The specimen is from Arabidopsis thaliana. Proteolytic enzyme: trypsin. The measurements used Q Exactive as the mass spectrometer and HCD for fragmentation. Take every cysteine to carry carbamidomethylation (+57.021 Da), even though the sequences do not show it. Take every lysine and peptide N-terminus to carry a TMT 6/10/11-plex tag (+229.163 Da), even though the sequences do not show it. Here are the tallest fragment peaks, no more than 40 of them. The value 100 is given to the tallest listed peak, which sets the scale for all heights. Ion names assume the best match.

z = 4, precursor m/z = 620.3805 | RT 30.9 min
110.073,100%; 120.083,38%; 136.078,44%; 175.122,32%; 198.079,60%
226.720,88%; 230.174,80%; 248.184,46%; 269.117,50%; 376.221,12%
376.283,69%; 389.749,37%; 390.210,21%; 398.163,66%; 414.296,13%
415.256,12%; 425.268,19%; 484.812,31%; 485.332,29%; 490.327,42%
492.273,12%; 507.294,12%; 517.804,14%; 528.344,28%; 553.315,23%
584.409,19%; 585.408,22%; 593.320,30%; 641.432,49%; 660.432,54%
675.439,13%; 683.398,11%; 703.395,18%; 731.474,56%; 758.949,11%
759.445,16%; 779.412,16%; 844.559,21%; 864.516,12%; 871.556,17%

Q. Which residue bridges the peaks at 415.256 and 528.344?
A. Difference 113.088, in line with leucine or isoleucine (L/I) (residue mass 113.084).

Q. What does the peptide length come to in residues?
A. Number of residues: 17.

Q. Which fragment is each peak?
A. 110.07: imm(H), 230.17: intact tag, 376.28: y1, 641.43: b4, 389.75: b5++, 528.34: b3, 425.27: b6++, 703.40: y4, 759.45: y10++ 13C, 415.26: b2, 758.95: y10++

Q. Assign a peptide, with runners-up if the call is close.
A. ANLLHALTNAGIKPDDK
Match confidence: secure
Could also be: none found